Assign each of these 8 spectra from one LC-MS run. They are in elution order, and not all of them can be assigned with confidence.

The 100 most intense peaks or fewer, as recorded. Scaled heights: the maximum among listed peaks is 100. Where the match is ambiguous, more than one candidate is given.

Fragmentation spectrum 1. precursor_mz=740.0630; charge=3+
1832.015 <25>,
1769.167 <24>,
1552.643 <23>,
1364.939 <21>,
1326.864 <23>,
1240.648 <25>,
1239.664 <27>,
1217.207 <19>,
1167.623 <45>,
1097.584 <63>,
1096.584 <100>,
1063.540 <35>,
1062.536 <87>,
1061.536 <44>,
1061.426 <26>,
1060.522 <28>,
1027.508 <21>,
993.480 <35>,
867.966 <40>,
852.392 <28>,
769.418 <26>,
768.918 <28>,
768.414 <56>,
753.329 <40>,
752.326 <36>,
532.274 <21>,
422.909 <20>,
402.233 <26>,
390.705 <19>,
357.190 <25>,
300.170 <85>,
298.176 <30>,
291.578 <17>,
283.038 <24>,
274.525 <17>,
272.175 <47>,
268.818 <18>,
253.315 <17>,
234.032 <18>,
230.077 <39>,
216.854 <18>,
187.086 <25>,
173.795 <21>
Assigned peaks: 1096.584: y10, 300.170: b2, 1097.584: y10 M+1, 768.414: y15²⁺, 272.175: a2, 1167.623: y11, 298.176: int(TPV), 768.918: y15²⁺ M+1, 769.418: y15²⁺ M+2, 402.233: y4, 357.190: b3
Assignment: LWGQPTPVTAAPANQQRPASK
Assignment confidence: very likely, 90%
Calculated mass: 2217.1654 Da

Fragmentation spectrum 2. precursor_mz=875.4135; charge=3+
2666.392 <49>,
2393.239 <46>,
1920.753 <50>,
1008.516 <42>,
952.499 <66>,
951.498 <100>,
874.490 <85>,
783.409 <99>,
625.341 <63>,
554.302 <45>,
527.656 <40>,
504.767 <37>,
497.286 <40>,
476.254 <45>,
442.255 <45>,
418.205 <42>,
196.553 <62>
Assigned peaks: 951.498: y11, 783.409: y9, 952.499: y11 M+1, 625.341: y7, 476.254: y11²⁺, 554.302: y6, 1008.516: y12, 497.286: y5, 504.767: y12²⁺
Assignment: GFTGM(+15.99)QGPPGPAGASGETGPAGTAGPAGPR
Assignment confidence: toss-up, 60%

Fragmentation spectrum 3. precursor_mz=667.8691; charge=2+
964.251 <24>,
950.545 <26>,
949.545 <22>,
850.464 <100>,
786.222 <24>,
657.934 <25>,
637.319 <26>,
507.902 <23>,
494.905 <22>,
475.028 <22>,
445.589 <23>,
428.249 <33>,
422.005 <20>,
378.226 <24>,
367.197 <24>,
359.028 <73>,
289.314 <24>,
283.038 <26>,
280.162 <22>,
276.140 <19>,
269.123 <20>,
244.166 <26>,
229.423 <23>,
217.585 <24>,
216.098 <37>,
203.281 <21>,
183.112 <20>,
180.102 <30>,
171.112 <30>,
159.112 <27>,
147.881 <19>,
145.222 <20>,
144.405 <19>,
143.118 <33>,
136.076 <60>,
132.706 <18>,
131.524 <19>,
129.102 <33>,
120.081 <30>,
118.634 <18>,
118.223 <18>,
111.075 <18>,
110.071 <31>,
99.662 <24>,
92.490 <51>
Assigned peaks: 850.464: y8, 136.076: immonium Y, 129.102: y1-H2O, 143.118: a2, 171.112: b2, 950.545: b10-H2O, 367.197: y3, 949.545: y9
Assignment: VASQVAALDLGYK
Assignment confidence: very likely, 90%
Calculated mass: 1333.7242 Da

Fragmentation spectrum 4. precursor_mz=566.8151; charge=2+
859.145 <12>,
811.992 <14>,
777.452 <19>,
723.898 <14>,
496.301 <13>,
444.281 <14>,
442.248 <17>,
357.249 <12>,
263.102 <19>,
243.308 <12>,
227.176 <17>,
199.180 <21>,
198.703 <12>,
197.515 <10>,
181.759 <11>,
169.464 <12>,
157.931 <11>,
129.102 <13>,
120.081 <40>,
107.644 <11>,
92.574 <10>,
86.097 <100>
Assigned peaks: 86.097: immonium L/I, 120.081: immonium F, 199.180: int(IL-CO), 263.102: b2, 227.176: int(IL), 444.281: y4, 129.102: y1-H2O, 357.249: y3
Assignment: FDILAESPIK
Assignment confidence: very likely, 90%
Calculated mass: 1131.6176 Da

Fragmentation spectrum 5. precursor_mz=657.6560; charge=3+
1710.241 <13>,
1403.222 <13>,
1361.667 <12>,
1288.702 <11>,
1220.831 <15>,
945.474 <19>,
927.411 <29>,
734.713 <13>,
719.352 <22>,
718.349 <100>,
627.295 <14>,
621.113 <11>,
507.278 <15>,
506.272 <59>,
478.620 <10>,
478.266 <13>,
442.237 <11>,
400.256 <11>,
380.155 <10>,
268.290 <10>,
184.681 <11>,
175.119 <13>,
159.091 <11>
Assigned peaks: 718.349: y6, 506.272: y4, 927.411: b9, 719.352: y6 M+1, 945.474: y8, 507.278: y4 M+1, 627.295: b6, 175.119: y1, 159.091: immonium W
Assignment: HTAMVSWGGVNIPDSPFR
Assignment confidence: very likely, 90%
Calculated mass: 1969.9469 Da

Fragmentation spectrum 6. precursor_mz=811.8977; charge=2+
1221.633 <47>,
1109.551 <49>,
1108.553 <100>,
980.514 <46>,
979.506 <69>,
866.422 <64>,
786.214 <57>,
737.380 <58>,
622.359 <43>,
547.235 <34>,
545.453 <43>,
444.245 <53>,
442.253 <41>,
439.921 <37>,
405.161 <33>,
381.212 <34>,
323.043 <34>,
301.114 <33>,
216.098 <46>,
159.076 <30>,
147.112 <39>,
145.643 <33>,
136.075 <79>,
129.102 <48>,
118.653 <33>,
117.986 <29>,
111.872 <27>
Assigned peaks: 1108.553: y9, 979.506: y8, 866.422: y7, 737.380: y6, 1109.551: y9 M+1, 129.102: y1-H2O, 1221.633: y10, 980.514: y8 M+1, 216.098: a3, 622.359: y5, 147.112: y1, 381.212: y3, 301.114: b4, 159.076: a2
Assignment: DAGGTLELEDLQSFK
Assignment confidence: near certain, 99%
Calculated mass: 1621.7835 Da

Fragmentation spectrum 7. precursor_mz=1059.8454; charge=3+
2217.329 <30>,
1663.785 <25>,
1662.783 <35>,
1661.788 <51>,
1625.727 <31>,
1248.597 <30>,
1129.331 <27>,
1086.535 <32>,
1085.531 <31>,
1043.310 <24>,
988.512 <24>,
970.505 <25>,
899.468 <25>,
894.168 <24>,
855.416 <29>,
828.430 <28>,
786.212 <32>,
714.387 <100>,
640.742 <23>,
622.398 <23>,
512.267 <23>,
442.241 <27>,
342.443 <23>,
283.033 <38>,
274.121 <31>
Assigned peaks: 714.387: y6, 1661.788: y15, 1662.783: y15 M+1, 1086.535: y10 M+1, 274.121: b3, 1085.531: y10, 1248.597: y11, 828.430: y7, 899.468: y8, 970.505: y9, 1663.785: y15 M+2
Assignment: AAMFPETLEEGVQIPSTQYDAANPTNVQR
Assignment confidence: very likely, 90%
Calculated mass: 3176.5084 Da

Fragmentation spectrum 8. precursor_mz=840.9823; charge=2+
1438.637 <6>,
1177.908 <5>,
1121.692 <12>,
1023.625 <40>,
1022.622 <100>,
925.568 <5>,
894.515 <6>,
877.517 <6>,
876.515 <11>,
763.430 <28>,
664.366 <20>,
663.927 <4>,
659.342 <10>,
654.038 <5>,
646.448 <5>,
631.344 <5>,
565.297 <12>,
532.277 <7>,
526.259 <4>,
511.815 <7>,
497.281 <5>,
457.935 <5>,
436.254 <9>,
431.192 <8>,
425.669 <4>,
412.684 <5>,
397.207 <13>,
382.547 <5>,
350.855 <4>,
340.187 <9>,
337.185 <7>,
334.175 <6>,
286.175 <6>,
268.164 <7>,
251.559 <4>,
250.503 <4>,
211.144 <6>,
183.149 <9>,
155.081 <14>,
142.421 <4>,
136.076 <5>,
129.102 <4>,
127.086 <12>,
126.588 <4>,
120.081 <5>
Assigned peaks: 1022.622: y10, 1023.625: y10 M+1, 155.081: b2, 397.207: b4, 565.297: int(PPAAVE), 1121.692: y11, 127.086: a2, 659.342: b6, 436.254: int(PPAAV), 340.187: int(PLE), 183.149: int(PL-CO), 268.164: b3, 337.185: int(PPAA), 511.815: y10²⁺, 211.144: int(PL), 631.344: a6, 136.076: immonium Y, 925.568: y9, 129.102: y1-H2O
Assignment: GPLEYVPPAAVEVVLK
Assignment confidence: very likely, 90%
Calculated mass: 1679.9498 Da

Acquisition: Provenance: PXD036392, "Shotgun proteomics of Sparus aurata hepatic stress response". The biological material was derived from Sparus aurata. Label-free shotgun proteomics of gilthead seabream liver to characterise the hepatic stress response. Three separate trials (overcrowding, repeated net handling with air exposure, and hypoxia) each compared a control group with a challenged group in triplicate tanks, with two fish sampled per tank. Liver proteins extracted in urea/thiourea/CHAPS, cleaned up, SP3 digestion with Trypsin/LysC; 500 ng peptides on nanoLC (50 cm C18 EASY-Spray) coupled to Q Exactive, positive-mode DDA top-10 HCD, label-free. Sample details: material: liver; trial: overcrowding; time: 54 days. Proteins were digested with trypsin. What were the spectra measured on? Q Exactive.